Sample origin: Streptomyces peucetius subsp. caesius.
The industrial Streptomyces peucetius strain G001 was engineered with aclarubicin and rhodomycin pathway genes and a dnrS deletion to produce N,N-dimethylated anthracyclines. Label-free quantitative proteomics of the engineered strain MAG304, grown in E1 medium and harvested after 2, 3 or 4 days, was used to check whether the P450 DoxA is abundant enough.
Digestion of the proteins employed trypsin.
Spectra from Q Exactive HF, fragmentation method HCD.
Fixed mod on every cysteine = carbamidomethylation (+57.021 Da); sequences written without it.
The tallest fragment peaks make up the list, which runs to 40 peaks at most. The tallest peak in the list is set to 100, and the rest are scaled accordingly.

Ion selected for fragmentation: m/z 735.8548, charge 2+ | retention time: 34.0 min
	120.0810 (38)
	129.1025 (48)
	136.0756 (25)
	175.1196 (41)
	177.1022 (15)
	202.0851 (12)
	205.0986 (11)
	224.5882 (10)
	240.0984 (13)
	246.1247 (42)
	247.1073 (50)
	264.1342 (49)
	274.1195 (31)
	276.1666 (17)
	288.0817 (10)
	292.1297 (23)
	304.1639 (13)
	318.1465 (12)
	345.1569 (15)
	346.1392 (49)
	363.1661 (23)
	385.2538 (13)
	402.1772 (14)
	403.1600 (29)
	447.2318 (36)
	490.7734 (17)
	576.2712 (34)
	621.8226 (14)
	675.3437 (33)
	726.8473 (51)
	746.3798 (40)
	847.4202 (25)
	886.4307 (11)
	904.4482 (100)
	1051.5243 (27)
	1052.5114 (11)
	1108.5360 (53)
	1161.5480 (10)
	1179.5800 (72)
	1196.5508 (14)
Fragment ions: F immonium = 120.08, Y immonium = 136.08, y1 = 175.12, internal-GF-CO = 177.10, internal-GF = 205.10, a2 = 264.13, b2-H2O = 274.12, b2 = 292.13, b3-H2O = 345.16, b3-NH3 = 346.14, b3 = 363.17, b4-H2O = 402.18, b4-NH3 = 403.16, y4 = 447.23, y5 = 576.27, y6 = 675.34, precursor-H2O++ = 726.85, y7 = 746.38, y8 = 847.42, y9-H2O = 886.43, y9 = 904.45, y10 = 1051.52, y11 = 1108.54, y12 = 1179.58
Call: QYAGFGTAVESNAR [secure]
Mods: none
Chemical formula: C63H95N19O22
Calculated monoisotopic mass: 1469.6899 Da
Precursor error: +3.5 ppm
Backbone bonds with an ion: 10 of 13
Residues whose order the peaks leave open: Q1-Y2, S11-A13